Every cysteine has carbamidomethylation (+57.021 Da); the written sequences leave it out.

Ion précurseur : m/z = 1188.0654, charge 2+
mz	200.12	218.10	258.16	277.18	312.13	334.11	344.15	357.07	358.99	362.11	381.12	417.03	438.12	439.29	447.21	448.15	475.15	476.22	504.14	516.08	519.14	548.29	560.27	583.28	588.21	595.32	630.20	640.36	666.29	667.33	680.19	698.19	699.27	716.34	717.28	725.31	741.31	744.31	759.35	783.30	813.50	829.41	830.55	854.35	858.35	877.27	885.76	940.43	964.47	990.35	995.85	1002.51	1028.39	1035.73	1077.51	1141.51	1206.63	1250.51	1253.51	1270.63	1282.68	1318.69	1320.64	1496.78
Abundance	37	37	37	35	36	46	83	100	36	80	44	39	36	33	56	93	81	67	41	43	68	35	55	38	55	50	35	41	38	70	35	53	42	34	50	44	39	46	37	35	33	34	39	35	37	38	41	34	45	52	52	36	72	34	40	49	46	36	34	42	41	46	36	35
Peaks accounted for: 218.10: y2 +AK, 381.12: y3 +Y, 595.32: y5 +TL, 666.29: y6 +A, 813.50: y7 +M(+15.99), 1028.39: y9 +SQ, 1141.51: y10 +L, 964.47: y17(2+), 448.15: b4, 519.14: b5 +A, 717.28: b7 +PT, 200.12: y2-H2O
Proposed peptides:
1. DDCGAPTYLLQLSQM(+15.99)ATLYAK: 99%
Molecular formula: C103H163N25O35S2
Monoisotopic mass: 2374.1185 Da
Precursor mass error: -0.9 ppm
Matched intensity: 21%
Bond coverage: 10 of 20
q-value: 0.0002
From protein: Asparaginase (Tery_4641, Q10VW2)
Protein positions: 179-199

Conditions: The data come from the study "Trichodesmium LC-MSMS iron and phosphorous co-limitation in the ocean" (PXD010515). Organism: Trichodesmium erythraeum IMS101. The sample: strain: IMS101. The enzyme used for digestion was trypsin. Measured on Orbitrap Fusion. Fragment masses are of low resolution, good to about 0.5 m/z.